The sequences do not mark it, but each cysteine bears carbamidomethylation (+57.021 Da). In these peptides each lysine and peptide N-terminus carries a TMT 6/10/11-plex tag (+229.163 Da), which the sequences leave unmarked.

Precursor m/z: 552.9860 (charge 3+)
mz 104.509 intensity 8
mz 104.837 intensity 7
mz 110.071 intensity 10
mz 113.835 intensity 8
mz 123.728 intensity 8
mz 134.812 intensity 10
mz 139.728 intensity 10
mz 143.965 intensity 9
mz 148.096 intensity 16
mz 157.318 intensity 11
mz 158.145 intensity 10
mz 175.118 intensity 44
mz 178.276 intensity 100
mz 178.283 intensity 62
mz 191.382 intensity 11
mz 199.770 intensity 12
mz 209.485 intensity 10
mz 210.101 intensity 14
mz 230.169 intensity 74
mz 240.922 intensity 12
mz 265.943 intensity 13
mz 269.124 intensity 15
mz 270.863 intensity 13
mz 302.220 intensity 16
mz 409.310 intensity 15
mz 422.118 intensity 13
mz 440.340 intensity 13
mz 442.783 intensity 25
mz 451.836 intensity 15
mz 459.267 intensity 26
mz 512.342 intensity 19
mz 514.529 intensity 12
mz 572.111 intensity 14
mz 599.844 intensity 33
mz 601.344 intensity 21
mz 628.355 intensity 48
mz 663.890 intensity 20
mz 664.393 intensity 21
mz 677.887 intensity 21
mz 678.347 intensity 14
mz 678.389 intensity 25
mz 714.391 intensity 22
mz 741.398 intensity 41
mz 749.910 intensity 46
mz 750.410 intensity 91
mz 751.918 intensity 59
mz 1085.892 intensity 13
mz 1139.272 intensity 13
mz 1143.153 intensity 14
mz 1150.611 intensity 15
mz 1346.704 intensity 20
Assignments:
  230.169 cleaved tag
  628.355 b8++
  175.118 y1
  599.844 b7++
  459.267 y4
  678.389 b9++ M+1
  442.783 b4++
  601.344 y9++
  677.887 b9++
Best candidate: PEAKGQEGVQR (confidence 99%)
Molecular formula: C65[13C]8H123N19[15N]2O22; Theoretical neutral mass: 1655.9361 Da; From protein: Complement C3 (C3, A0A8C0NYP3); Stretches of unproven order: P1-E2, A3-K4, G5-E7

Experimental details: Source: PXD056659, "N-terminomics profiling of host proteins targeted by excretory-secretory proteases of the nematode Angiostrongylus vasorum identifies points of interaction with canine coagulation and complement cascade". The study covers Canis lupus familiaris and Angiostrongylus vasorum. Digestion protease: trypsin. Instrument and fragmentation method: Orbitrap Fusion Lumos, HCD.